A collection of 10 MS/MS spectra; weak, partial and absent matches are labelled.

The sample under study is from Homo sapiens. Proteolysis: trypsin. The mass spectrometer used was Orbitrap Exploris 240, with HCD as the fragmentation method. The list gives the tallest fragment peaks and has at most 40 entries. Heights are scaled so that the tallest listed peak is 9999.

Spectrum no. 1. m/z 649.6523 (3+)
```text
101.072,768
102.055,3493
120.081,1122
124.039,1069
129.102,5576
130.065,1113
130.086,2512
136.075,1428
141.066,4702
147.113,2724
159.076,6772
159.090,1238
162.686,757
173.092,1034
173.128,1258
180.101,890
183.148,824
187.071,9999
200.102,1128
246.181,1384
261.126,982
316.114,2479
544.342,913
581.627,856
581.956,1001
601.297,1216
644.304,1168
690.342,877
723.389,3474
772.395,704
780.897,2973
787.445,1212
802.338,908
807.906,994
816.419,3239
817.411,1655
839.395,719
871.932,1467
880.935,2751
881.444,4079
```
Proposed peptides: {"GEEADGGREKMGWAQVVK": "99%"}
Elemental formula: C82H131N25O28S; Protein match: Zinc finger CCHC domain-containing protein 3 (ZCCHC3, Q9NUD5)
Identified fragments:
101.072 Imm-Q
102.055 Imm-E
129.102 y1-H2O
130.086 y1-NH3
147.113 y1
159.076 a2
159.090 Imm-W
173.128 y3++
187.071 b2
200.102 internal AQ
246.181 y2
316.114 b3
544.342 y5
723.389 y13++
780.897 y14++
787.445 y7
807.906 y15-NH3++
816.419 y15++
871.932 y16-H2O++
880.935 y16++
881.444 y16++ iso1

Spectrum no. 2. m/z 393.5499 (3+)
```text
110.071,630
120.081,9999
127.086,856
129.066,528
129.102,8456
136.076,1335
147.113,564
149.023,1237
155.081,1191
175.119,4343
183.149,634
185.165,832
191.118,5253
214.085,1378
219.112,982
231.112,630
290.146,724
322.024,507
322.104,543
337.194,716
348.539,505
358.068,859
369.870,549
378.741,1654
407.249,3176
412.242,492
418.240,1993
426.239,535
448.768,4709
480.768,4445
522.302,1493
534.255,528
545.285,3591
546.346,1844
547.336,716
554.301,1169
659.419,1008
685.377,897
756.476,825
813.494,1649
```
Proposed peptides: {"AFM[Oxidation]GPLKKDR": "99%"}
Elemental formula: C52H87N15O14S; Protein match: Large ribosomal subunit protein uL3 (RPL3, P39023)
Identified fragments:
120.081 Imm-F
127.086 internal GP-CO
155.081 internal GP
175.119 y1
191.118 a2
219.112 b2
290.146 y2
369.870 y9+++
378.741 y6++
407.249 y7++
418.240 y3
448.768 y8-CH4SO++
480.768 y8++
522.302 y9-CH4SO++
554.301 y9++
659.419 y5
756.476 y6
813.494 y7

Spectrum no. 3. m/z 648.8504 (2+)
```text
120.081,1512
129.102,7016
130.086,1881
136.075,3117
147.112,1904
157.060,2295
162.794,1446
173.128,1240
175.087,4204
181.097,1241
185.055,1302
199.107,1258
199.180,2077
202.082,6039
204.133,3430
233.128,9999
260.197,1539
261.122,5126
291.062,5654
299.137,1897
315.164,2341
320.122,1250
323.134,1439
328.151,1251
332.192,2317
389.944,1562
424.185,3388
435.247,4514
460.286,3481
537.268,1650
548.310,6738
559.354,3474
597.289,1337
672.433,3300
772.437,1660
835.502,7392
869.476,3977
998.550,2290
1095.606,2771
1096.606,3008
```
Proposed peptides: {"SNPYYIVKQGK": "99%"}
Elemental formula: C60H93N15O17; Protein match: Structural maintenance of chromosomes protein 3 (SMC3, Q9UQE7)
Identified fragments:
129.102 y1-H2O
130.086 y1-NH3
136.075 Imm-Y
147.112 y1
185.055 b2-NH3
202.082 b2
204.133 y2
233.128 internal PY-CO
261.122 internal PY
299.137 b3
315.164 y3-NH3
332.192 y3
424.185 internal PYY
460.286 y4
537.268 internal PYYI
548.310 y9++
559.354 y5
672.433 y6
835.502 y7
1095.606 y9
1096.606 y9 iso1

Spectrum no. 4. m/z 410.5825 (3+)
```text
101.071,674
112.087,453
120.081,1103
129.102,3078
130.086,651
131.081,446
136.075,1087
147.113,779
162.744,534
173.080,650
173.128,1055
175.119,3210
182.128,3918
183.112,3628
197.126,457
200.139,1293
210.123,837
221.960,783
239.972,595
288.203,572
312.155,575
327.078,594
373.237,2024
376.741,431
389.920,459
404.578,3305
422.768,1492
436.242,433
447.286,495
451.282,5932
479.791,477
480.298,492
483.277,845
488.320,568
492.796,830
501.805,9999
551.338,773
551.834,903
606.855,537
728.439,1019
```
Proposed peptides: {"QVTGVTRVTIR": "99%"}
Elemental formula: C52H96N18O16
Identified fragments:
101.071 a1
112.087 Imm-R-NH3
175.119 y1
200.139 a2
210.123 b2-H2O
288.203 y2
312.155 b3-NH3
373.237 y6++
404.578 prec-H2O+++
422.768 y7++
451.282 y8++
488.320 y4
492.796 y9-H2O++
501.805 y9++
551.338 y10++
728.439 y6-NH3

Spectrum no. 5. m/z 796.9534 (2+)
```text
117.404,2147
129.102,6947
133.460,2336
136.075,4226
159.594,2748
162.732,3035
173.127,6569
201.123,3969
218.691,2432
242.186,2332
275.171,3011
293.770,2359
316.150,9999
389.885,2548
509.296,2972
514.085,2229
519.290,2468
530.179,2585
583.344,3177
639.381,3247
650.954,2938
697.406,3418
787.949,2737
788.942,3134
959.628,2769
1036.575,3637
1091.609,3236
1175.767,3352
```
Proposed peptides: {"SIDLKDKYKNIGAK": "90%"}
Elemental formula: C71H121N19O22; Protein match: 60 kDa heat shock protein, mitochondrial (HSPD1, P10809)
Identified fragments:
129.102 y1-H2O
136.075 Imm-Y
173.127 a2
201.123 b2
242.186 internal LK
275.171 y3
316.150 b3
519.290 internal YKNI
639.381 y11++
787.949 prec-H2O++
1036.575 y9
1091.609 b9

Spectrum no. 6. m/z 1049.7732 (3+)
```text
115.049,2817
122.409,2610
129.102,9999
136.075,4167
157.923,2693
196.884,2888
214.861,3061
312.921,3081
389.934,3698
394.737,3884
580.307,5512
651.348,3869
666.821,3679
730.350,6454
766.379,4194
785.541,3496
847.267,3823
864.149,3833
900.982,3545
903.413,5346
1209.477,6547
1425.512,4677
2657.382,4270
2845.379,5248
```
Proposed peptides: {"GLKEGMNPSYDEYADSDEDQHDAYLER": "60%"}
Identified fragments:
136.075 Imm-Y
580.307 y4
651.348 y5
730.350 b7
766.379 y6
1209.477 y20++

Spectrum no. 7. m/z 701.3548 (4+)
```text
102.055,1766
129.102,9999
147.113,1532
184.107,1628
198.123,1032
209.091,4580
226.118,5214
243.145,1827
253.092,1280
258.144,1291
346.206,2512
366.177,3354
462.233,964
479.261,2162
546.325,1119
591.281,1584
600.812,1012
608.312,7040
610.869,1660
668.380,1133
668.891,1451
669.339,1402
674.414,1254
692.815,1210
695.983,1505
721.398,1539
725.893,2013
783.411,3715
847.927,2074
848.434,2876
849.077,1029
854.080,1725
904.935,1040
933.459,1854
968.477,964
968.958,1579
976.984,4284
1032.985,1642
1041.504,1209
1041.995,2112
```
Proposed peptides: {"NKPGPNIESGNEDDDASFKIKTVAQK": "99%"}
Elemental formula: C119H192N34O44; Protein match: Eukaryotic translation initiation factor 5B (EIF5B, O60841)
Identified fragments:
102.055 Imm-E
129.102 y1-H2O
147.113 y1
226.118 b2-NH3
243.145 b2
258.144 y2-NH3
346.206 y3
366.177 internal PGPN
479.261 internal PGPNI
546.325 y5
591.281 b6-NH3
608.312 b6
610.869 y11++
668.380 y12++
674.414 y6
721.398 b7
725.893 y13++
783.411 y14++
847.927 y15++
848.434 y15++ iso1
854.080 y24+++
933.459 y17++
968.477 y18-NH3++
976.984 y18++
1032.985 y19-NH3++
1041.504 y19++

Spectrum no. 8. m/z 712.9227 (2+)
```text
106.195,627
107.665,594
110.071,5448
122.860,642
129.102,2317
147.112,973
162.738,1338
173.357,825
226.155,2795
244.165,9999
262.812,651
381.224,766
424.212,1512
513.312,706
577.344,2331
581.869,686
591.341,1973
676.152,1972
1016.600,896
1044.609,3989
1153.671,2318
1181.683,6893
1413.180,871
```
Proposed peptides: {"KLDRLAYIAHPK": "90%"}
Elemental formula: C66H109N19O16; Protein match: Large ribosomal subunit protein eL29 (RPL29, P47914)
Identified fragments:
110.071 Imm-H
129.102 y1-H2O
147.112 y1
226.155 y2-H2O
244.165 y2
381.224 y3
513.312 b4
591.341 b10++
1044.609 b9
1181.683 b10

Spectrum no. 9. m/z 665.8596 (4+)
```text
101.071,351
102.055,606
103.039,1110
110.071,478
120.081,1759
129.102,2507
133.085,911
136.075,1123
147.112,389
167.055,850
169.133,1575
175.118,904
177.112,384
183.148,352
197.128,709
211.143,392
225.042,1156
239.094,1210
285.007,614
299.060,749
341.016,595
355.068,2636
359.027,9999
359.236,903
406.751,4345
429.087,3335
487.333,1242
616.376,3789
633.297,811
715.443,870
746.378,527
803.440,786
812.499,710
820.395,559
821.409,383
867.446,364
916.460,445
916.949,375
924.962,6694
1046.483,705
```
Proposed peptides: {"ARFEELNADLFRGTLDPVEKALR": "90%"}
Elemental formula: C118H190N34O36; Protein match: Heat shock cognate 71 kDa protein (HSPA8, P11142)
Identified fragments:
102.055 Imm-E
120.081 Imm-F
169.133 internal PV-CO
175.118 y1
197.128 internal PV
359.236 y3
406.751 y7++
487.333 y4
616.376 y5
633.297 b5
715.443 y6
746.378 b6
812.499 y7
867.446 b15++
924.962 b16++
1046.483 b9

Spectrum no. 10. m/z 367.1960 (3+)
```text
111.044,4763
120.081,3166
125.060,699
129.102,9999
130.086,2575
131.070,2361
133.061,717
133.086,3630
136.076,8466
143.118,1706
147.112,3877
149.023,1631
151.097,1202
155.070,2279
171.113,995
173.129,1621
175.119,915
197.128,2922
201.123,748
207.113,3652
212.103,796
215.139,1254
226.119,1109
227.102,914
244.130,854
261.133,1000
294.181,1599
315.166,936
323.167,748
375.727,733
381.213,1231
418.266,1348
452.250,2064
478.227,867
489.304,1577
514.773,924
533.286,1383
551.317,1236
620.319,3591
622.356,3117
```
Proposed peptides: {"AYDKAVASFK": "99%"}
Elemental formula: C51H78N12O15; Protein match: Survival motor neuron protein (SMN1, Q16637)
Identified fragments:
120.081 Imm-F
129.102 y1-H2O
130.086 y1-NH3
136.076 Imm-Y
147.112 y1
207.113 a2
294.181 y2
315.166 internal DKA
375.727 y7++
381.213 y3
452.250 y4
478.227 b4
514.773 y9++
551.317 y5
622.356 y6